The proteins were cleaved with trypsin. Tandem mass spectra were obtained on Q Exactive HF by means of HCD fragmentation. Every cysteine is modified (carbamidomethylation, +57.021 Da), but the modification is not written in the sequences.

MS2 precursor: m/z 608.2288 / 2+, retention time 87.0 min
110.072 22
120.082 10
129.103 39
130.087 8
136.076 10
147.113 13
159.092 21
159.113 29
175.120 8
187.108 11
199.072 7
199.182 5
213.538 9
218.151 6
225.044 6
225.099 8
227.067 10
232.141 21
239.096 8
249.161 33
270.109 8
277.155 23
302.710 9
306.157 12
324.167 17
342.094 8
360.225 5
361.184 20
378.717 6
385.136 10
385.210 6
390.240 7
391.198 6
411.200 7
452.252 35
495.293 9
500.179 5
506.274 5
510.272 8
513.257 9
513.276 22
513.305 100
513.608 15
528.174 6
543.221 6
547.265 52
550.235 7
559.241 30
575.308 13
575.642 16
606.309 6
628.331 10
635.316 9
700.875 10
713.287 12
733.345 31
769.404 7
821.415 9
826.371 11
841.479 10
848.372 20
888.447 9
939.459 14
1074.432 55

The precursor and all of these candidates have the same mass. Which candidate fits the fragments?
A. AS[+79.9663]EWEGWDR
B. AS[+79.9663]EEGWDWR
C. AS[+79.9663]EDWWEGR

Selected: C, AS[+79.9663]EDWWEGR. Number of matched b and y ions: 2 for A, 2 for B and 6 for C.

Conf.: 99%
Annotation: {"y(4)+": 547.27, "y(5)+": 733.35, "precursor-H3PO4++": 559.24, "Imm-W": 159.09, "y(2)+": 232.14, "y(3)+": 361.18, "y(6)+": 848.37, "b(4)-H3PO4+": 385.14, "y(1)+": 175.12, "b(3)-H3PO4+": 270.11}